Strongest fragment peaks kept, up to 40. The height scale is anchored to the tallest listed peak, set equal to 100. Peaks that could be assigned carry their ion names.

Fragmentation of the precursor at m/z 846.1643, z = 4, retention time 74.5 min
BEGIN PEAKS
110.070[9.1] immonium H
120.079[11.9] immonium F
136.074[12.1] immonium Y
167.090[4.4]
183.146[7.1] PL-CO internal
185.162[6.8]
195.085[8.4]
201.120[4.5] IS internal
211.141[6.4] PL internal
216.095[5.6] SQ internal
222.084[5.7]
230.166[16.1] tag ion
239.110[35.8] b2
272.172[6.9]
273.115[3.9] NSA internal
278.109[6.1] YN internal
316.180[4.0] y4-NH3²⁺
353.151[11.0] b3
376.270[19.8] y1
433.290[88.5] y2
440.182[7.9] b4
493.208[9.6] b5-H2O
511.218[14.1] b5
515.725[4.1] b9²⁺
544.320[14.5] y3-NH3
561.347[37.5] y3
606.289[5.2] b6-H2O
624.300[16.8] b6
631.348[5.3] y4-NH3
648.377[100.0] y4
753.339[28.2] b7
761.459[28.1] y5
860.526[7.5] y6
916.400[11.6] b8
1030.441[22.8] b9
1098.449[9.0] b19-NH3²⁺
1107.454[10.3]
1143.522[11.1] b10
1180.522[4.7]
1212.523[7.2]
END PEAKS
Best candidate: THNSALEYNIFEGM[+15.9949]EC[+57.0215]RGSPLVVISQGK[+229.1629]
ID confidence: 98%
Modifications: oxidation on M14, carbamidomethylation on C16 and a TMT 6/10/11-plex tag on K28 | Elemental formula: C143[13C]4H234N39[15N]O47S2 | Cleavages seen: 15 of 27 | Source protein: Dihydropyrimidinase-related protein 2 (Dpysl2, O08553) | Residues: 424-451 | Organism: Mus musculus | Residues the ladder does not order: T1-H2, F11-V22

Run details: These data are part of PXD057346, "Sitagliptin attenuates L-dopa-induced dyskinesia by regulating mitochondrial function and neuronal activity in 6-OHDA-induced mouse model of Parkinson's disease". Species of origin: Mus musculus. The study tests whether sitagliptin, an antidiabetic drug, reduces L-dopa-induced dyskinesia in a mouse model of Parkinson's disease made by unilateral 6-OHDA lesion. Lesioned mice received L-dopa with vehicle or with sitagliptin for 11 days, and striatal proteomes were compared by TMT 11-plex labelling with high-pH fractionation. Sample conditions: run type: fraction series; material: striatum; mixed conditions: vehicle + L-dopa and sitagliptin + L-dopa; fraction: fraction 01. Cleaved with trypsin. The mass spectrometer used was Orbitrap Exploris 240, with HCD as the fragmentation method.